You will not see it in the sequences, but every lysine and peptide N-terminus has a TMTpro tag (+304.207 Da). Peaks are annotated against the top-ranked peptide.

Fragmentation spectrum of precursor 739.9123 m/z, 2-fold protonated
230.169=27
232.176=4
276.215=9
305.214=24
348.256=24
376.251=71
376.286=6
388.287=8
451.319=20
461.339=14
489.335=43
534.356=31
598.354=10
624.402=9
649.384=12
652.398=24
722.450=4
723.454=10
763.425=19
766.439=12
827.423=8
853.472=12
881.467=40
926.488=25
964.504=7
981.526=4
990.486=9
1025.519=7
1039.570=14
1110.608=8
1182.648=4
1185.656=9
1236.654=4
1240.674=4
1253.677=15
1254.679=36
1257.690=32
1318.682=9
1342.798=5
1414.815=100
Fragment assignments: 451.319 (y1), 598.354 (y2), 827.423 (y4), 990.486 (y5), 376.251 (b1), 489.335 (b2), 652.398 (b3), 766.439 (b4), 881.467 (b5), 534.356 (y2-CH4SO), 649.384 (y3-CH4SO), 763.425 (y4-CH4SO), 926.488 (y5-CH4SO), 1039.570 (y6-CH4SO), 964.504 (b6-CH4SO), 348.256 (a1), 461.339 (a2), 624.402 (a3), 853.472 (a5), 305.214 (intact tag)
ID: AIYNN[+0.9840]M[+15.9949]K
Assignment confidence: confident
PTMs: deamidation on N5 and oxidation on M6 | Elemental formula: C53[13C]14H109N11[15N]4O19S | Calculated mass: 1477.8096 Da | Matched intensity: 58% | Backbone bonds with an ion: 6 of 6 | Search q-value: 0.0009 | Measured neutral mass: 1477.810 Da | Residues whose order the peaks leave open: none

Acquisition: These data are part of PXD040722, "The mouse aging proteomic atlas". Sample from Mus musculus. Sample conditions: strain: C57BL/6J; genotype: wild type; mixed in run: ages 6, 15, 24 and 30 months. The protein sample was treated with trypsin for digestion. Which instrument? Orbitrap Fusion Lumos.